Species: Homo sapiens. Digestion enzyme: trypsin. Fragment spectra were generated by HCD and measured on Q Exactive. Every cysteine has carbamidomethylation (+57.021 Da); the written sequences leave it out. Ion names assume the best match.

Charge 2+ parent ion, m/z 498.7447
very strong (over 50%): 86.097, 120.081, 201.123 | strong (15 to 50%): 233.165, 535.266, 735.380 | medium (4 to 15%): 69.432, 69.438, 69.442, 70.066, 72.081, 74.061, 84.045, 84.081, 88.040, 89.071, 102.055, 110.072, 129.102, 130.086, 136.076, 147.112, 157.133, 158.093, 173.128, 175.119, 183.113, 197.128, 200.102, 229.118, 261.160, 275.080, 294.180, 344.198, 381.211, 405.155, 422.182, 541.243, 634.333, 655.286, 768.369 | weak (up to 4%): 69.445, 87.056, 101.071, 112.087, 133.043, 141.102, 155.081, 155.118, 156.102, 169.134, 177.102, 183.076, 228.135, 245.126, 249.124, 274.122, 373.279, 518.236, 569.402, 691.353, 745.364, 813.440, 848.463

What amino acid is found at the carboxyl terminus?
Residue: lysine (K).

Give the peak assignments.
y_1 +K = 147.112, y_2 +F = 294.180, y_3 +S = 381.211, y_4 +C = 541.243, y_5 +N = 655.286, y_6 +L = 768.369, b_2 +DL = 229.118, y_1-H2O = 129.102, y_1-NH3 = 130.086, a_1 = 88.040, a_2 = 201.123, LN internal = 228.135, NC internal = 275.080, imm(K-NH3) = 84.081, imm(L/I) = 86.097, imm(N) = 87.056, imm(F) = 120.081, imm(C(cam)) = 133.043

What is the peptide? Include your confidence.
DLLNCSFK (99%)

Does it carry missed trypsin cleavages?
Missed sites: 0.